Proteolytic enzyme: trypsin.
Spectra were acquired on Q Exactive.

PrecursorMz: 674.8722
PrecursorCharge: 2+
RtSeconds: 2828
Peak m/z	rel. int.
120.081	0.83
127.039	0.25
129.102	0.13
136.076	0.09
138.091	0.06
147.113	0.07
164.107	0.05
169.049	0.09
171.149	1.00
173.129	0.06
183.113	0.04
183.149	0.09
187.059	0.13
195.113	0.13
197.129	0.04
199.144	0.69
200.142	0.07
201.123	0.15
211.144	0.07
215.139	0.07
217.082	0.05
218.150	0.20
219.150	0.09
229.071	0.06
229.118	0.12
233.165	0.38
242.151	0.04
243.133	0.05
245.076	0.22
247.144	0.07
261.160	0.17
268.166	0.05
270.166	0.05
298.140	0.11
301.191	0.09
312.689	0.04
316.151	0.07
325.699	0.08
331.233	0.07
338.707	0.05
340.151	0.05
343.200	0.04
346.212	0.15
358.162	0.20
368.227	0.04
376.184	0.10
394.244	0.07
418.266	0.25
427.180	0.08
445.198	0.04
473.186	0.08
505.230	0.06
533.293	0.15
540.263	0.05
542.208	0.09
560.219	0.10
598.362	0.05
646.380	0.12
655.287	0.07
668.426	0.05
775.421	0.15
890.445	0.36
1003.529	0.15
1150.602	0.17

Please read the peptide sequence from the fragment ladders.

Taking the precursor at m/z 674.8722 with its charge of 2+, we get a neutral mass of 1347.730 Da.

y series read C-terminus first; origin at water plus a proton (19.018):
y1 147.113: +128.095 = K
y2 218.150: +71.037 = A
y3 331.233: +113.083 = L/I
y4 418.266: +87.033 = S
y5 533.293: +115.027 = D
y6 646.380: +113.087 = L/I
y7 775.421: +129.041 = E
y8 890.445: +115.024 = D
y9 1003.529: +113.084 = L/I
y10 1150.602: +147.073 = F
Intact peptide (MH+) less the final y ion: 198.14 = a gap consistent with V + V

Stepping through the b ions from the N-terminus, beginning from a proton (1.007):
b2 199.144: +198.137 = a gap consistent with V + V
b3 346.212: +147.068 = F

Result: (198.137 Da)FLDELDSLAK, incomplete where a mass is shown. L stands for leucine or isoleucine, which have the same mass.

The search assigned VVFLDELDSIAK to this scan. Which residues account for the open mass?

198.137 Da is VV, whose residues add up to 198.137.
Whole peptide: calculated 1347.729 Da, measured 1347.730.

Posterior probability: 0.99
Assigned peaks:
171.15,a2
120.08,immonium F
199.14,b2
233.17,int. FL-CO
890.45,y8
418.27,y4
245.08,int. DE
218.15,y2
358.16,int. LDE
261.16,int. FL
1150.60,y10
1003.53,y9
346.21,b3
201.12,y2-NH3
533.29,y5
775.42,y7
129.10,y1-H2O
646.38,y6
229.12,int. LD
298.14,int. LDS-H2O
376.18,int. FLD
219.15,int. VF-CO
473.19,int. DELD
316.15,int. LDS
147.11,y1
247.14,int. VF
215.14,int. EL-CO
331.23,y3
505.23,int. FLDE
340.15,int. LDE-H2O
243.13,int. EL
217.08,int. DE-CO